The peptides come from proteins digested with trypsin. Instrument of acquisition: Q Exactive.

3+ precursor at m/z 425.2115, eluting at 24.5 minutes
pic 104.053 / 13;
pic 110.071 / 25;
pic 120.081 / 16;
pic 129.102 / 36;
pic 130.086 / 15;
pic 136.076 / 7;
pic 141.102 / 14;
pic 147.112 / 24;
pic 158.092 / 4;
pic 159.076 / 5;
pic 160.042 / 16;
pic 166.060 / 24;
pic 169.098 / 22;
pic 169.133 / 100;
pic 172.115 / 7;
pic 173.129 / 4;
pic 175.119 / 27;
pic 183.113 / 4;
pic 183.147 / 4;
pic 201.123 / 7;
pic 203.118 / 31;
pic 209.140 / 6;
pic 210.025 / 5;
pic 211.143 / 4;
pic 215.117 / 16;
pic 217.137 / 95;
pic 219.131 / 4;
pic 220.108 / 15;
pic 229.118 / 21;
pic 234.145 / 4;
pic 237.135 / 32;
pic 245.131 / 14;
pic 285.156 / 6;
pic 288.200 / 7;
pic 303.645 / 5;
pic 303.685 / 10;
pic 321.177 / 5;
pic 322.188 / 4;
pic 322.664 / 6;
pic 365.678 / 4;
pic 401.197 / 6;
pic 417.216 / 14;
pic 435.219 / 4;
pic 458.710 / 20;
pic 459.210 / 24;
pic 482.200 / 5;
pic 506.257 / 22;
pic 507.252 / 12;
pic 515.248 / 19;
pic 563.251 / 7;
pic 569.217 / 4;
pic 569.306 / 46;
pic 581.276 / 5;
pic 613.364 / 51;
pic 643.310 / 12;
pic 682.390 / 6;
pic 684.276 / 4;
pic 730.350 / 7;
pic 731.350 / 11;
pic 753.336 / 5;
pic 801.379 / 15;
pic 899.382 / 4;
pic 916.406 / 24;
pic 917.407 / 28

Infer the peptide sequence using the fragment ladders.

For the precursor at m/z 425.2115 in charge state 3+, the neutral mass is 1272.613 Da.

y ions read from the C-terminal end; the starting point is water plus a proton (19.018):
y1 147.112: +128.094 = K
y2 234.145: +87.033 = S
y3 321.177: +87.032 = S
y4 435.219: +114.042 = N
y5 506.257: +71.038 = A
y6 643.310: +137.053 = H
y7 730.350: +87.040 = S
y8 801.379: +71.029 = A
y9 916.406: +115.027 = D
MH+ minus the last y ion: 357.21 = an open gap

Together the steps give [gap 357.21]DASHANSSK, with each open stretch written as its mass.

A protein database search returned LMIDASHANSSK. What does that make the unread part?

357.21 = LMI (calculated 357.209)
Whole peptide: calculated 1272.613 Da, measured 1272.613.

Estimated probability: 0.99
Marked peaks: 147.112: y1; 234.145: y2; 321.177: y3; 435.219: y4; 506.257: y5; 643.310: y6; 730.350: y7; 365.678: y7²⁺; 801.379: y8; 401.197: y8²⁺; 916.406: y9; 458.710: y9²⁺; 515.248: y10²⁺; 245.131: b2; 129.102: y1-H2O; 130.086: y1-NH3; 417.216: y4-H2O; 899.382: y9-NH3; 217.137: a2; 104.053: imm(M); 110.071: imm(H); 917.407: y9+i